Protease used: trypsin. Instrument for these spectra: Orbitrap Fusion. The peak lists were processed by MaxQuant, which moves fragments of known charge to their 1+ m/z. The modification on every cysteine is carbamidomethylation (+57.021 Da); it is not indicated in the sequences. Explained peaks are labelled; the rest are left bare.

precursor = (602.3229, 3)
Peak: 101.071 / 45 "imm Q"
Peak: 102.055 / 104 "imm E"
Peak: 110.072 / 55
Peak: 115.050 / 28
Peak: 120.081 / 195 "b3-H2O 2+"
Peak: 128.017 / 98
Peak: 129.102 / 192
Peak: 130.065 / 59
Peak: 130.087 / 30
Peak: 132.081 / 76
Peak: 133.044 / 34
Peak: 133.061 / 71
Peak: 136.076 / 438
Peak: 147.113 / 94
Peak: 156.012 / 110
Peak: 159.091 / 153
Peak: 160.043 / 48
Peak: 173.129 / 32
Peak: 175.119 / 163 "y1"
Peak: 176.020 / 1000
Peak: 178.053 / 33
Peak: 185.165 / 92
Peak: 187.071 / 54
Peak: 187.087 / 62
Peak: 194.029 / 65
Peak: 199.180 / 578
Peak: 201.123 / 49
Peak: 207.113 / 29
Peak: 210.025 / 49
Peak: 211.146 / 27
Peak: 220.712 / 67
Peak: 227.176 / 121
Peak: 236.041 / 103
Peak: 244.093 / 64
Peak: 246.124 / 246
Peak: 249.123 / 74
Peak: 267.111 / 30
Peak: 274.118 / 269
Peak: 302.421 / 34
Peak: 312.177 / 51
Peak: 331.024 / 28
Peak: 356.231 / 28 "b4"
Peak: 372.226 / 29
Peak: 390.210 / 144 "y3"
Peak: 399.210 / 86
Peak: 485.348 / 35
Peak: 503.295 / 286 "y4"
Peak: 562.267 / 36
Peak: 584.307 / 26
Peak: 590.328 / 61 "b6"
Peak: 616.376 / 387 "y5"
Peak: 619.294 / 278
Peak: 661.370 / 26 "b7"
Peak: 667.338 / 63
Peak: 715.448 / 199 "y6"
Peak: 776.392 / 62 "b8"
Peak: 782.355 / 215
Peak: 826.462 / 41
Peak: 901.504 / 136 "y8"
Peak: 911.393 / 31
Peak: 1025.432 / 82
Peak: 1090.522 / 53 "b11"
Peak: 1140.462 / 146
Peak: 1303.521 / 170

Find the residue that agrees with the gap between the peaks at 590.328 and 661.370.
For a gap of 71.042, the match is alanine (A), with residue mass 71.037.

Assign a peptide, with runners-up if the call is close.
KAGVSFADQGEVLINTR, 99%

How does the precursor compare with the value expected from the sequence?
theoretical_mz=602.3232; error=-0.6 ppm.

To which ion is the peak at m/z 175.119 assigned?
m/z 175.119 = y1; the last residue (R), charge 1+.

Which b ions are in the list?
b4, b6, b7, b8 and b11.

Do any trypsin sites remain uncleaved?
1 in total, after K1.